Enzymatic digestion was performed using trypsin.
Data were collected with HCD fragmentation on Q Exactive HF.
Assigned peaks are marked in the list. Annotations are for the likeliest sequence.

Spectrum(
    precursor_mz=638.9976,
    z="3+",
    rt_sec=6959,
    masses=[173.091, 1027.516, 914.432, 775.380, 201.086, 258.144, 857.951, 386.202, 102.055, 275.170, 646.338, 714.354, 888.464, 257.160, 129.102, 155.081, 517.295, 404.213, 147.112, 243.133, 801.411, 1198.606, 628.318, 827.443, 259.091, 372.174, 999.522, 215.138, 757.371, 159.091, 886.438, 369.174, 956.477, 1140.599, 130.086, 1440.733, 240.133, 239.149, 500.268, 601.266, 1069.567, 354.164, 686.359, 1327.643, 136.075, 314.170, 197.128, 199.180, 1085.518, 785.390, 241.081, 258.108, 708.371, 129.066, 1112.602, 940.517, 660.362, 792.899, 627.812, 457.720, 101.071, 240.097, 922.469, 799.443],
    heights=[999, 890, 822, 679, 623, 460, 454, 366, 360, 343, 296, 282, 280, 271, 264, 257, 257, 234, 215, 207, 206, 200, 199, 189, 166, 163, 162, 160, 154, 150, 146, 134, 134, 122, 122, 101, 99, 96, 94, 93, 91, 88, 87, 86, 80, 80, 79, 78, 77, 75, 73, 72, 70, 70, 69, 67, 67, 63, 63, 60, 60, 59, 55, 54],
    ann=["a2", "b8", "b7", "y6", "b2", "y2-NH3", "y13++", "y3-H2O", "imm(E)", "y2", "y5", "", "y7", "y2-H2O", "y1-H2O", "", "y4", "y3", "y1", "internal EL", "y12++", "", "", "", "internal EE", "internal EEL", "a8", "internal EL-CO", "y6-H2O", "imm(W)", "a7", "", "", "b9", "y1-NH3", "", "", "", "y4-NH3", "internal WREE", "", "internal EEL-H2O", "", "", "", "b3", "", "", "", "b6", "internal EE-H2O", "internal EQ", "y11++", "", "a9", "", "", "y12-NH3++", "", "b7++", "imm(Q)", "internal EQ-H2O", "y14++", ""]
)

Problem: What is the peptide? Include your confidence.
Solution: AELWREELIEEIEQK
Conf.: 0.99

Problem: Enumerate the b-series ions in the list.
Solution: b2, b3, b6, b7, b8 and b9.

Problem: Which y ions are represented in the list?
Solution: y1, y2, y3, y4, y5, y6, y7, y11, y12, y13 and y14.

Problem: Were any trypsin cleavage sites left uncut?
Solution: The chain stayed uncut after R5, which makes 1.